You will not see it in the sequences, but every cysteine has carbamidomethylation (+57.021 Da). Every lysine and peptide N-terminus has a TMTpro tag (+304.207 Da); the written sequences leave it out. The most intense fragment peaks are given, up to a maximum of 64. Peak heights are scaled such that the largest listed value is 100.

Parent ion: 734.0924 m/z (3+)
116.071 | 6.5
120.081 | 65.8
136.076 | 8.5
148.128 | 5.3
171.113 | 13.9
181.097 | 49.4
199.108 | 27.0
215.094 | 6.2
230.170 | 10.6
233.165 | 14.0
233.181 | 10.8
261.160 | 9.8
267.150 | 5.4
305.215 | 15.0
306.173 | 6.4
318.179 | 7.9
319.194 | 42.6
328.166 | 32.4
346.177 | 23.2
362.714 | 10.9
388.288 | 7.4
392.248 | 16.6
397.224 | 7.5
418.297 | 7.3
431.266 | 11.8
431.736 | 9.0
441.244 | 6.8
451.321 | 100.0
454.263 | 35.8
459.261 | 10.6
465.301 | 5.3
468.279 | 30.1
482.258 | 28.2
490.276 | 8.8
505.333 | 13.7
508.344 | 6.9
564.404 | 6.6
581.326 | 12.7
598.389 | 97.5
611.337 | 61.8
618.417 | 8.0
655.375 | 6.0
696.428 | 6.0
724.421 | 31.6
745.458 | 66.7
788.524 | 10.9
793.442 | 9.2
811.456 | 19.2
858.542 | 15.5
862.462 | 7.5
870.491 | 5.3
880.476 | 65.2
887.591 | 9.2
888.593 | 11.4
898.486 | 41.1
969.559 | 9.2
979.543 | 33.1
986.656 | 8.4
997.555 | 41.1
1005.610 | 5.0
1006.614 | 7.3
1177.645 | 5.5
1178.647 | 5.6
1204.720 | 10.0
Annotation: 451.321 y1 +K, 598.389 y2 +F, 745.458 y3 +F, 858.542 y4 +L, 1005.610 y5 +F, 468.279 b1 +Y, 611.337 b2 +E[Methyl], 724.421 b3 +I, 811.456 b4 +S, 898.486 b5 +S, 997.555 b6 +V, 793.442 b4-H2O, 880.476 b5-H2O, 979.543 b6-H2O, 1177.645 b8-H2O, 696.428 a3, 870.491 a5, 969.559 a6, 171.113 int PT-CO, 181.097 int PT-H2O, 199.108 int PT, 233.165 int FL-CO, 261.160 int FL, 328.166 int PTF-H2O, 346.177 int PTF, 459.261 int PTFL, 120.081 imm. F, 136.076 imm. Y, 305.215 intact tag, 1178.647 b8-H2O M+1
Interpretation: YE[Methyl]ISSVPTFLFFK
Confidence in the match: good
Modified residues: methylation on E2
Chemical formula: C96[13C]14H164N16[15N]4O26
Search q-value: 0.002
Protein's organism: Homo sapiens

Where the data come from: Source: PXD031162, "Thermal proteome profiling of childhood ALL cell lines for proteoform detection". In terms of species, the sample is from Homo sapiens. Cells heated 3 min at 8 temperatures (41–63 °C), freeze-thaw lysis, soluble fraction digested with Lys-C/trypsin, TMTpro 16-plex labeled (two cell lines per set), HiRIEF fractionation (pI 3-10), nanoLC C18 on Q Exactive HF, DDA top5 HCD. The sample: material: cells; health: childhood B cell precursor acute lymphoblastic leukemia; extract: soluble protein after heat treatment; fraction: 56. Proteolytic enzyme: trypsin. MS instrument: Q Exactive HF | fragmentation: HCD.